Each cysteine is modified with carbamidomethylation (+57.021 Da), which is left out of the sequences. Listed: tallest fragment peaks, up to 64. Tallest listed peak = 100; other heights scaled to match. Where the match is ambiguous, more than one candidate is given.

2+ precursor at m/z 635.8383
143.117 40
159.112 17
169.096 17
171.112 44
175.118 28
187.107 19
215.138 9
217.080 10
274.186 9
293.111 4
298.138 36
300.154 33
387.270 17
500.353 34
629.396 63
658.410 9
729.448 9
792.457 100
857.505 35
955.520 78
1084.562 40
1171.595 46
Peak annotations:
175.118 y1
274.186 y2
387.270 y3
500.353 y4
629.396 y5
792.457 y6
955.520 y7
1084.562 y8
1171.595 y9
187.107 b2
169.096 b2-H2O
298.138 b3-H2O
159.112 a2
217.080 internal SE
293.111 internal EY
Peptide: VSEYYELLVR, probability 99%
PTMs: none
Backbone bonds with an ion: 9 of 9
Measured neutral mass: 1269.662 Da
Order not fixed by the main ion series: none

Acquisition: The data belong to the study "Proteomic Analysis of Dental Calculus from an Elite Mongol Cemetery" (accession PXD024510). Shotgun palaeoproteomics of ancient human dental calculus from Mongol-era elite individuals in permafrost burials was used to detect dietary proteins, especially milk proteins from yak, horse, cattle and sheep/goat. Calculus from 11 adult individuals was analysed, one run per individual, with no experimental groups. Recorded for this sample: organism: Homo sapiens; material: dental calculus (archaeological); extract: SP3 protein extraction, trypsin digest. The sample was digested using trypsin.